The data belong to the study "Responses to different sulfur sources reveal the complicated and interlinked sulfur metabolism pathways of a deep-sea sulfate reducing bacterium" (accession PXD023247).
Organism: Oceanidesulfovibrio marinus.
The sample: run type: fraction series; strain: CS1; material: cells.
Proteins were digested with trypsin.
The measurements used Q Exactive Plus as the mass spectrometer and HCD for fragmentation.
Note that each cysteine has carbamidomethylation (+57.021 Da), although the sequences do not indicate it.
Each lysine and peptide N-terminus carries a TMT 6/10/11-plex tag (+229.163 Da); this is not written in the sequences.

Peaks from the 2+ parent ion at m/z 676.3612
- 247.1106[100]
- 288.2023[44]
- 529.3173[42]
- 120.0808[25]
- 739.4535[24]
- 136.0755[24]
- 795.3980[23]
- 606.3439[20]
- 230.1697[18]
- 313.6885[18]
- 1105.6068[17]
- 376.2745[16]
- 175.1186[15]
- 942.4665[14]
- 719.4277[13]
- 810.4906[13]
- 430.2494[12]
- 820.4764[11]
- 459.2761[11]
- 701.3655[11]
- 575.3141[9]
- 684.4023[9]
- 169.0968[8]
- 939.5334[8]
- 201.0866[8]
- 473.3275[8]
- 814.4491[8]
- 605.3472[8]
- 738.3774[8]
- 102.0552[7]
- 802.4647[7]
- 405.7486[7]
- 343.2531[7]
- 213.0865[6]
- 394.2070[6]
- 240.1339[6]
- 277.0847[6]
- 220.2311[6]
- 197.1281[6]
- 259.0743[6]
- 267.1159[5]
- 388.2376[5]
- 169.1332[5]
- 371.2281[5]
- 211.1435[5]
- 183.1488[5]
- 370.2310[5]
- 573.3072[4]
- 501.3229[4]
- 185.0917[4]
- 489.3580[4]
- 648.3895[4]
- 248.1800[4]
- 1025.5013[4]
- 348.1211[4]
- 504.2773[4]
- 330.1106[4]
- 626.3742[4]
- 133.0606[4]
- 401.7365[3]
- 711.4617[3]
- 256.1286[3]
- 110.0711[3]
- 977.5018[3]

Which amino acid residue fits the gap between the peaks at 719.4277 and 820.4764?
That is a gap of 101.0487, so it matches threonine (T) (residue mass 101.0477).

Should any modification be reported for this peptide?
None.

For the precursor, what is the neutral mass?
Mass (neutral) 1350.708 Da, computed as (m/z − 1.00728) × 2.

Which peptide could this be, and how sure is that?
SAAFLTLGDPM (near certain)

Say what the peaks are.
120.0808 = imm F | 230.1697 = intact tag | 247.1106 = y2 | 370.2310 = b2-H2O | 388.2376 = b2 | 459.2761 = b3 | 606.3439 = b4 | 719.4277 = b5 | 802.4647 = b6-H2O | 820.4764 = b6 | 1105.6068 = b9

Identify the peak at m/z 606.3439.
For m/z 606.3439, the assignment is b4: the first 4 residues (SAAF), charge 1+.

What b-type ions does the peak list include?
b2, b3, b4, b5, b6 and b9.

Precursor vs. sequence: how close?
m/z calculated: 676.3601. Resulting error: +1.6 ppm.